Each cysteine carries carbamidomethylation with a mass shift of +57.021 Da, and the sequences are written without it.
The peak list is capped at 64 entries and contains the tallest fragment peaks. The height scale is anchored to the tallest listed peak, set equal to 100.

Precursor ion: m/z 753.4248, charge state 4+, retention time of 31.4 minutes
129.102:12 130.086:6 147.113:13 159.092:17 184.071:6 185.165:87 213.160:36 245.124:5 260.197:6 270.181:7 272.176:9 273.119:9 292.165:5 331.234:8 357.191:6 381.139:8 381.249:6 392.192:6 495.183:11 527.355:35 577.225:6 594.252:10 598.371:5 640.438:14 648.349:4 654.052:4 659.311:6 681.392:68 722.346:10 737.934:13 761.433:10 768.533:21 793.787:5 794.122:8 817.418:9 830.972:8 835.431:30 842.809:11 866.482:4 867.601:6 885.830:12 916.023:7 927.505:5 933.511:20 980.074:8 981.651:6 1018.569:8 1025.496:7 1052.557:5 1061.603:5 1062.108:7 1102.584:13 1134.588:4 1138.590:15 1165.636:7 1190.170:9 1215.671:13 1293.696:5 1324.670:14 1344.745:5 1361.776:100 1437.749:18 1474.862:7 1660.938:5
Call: VLGSGAFGTVYKGIWIPD[Dehydrated]GENVKIPVAIK
Confidence: 0.65
Other possibilities: VLGSGAFGTVYKGIWIPDGE[Dehydrated]NVKIPVAIK (confidence 0.25)
The peaks do not settle the modification site.
From protein: Receptor tyrosine-protein kinase erbB-2 (ERBB2, P04626)
Peak assignments for the leading candidate: y1 147.11 | y2 260.20 | y3 331.23 | y5 527.36 | y6 640.44 | y7 768.53 | y8 867.60 | y9 981.65 | y13 1361.78 | y13^2 681.39 | y14 1474.86 | y14^2 737.93 | y15 1660.94 | y15^2 830.97 | y17^2 916.02 | y18^2 980.07 | y19^2 1061.60 | y22^2 1190.17 | y22^3 793.79 | y23^3 842.81 | y24^3 866.48 | y27^3 933.51 | b2 213.16 | b3 270.18 | y1-18 129.10 | y1-17 130.09 | y13-17 1344.75 | a2 185.17 | int GSGA 273.12 | int YK 292.17 | int GIW 357.19 | int PD[Dehydrated]GE 381.14 | int IPVA 381.25 | int PD[Dehydrated]GEN 495.18 | int PD[Dehydrated]GENV 594.25 | imm(W) 159.09 | y22^3 13C 794.12 | y19^2 13C 1062.11

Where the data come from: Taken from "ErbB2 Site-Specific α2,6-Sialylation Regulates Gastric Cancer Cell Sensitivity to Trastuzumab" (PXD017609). The biological source of the sample is Homo sapiens. Recorded for this sample: material: ErbB2 immunoprecipitate, gel band. Cleavage enzyme: trypsin. These are HCD spectra acquired on Orbitrap Fusion.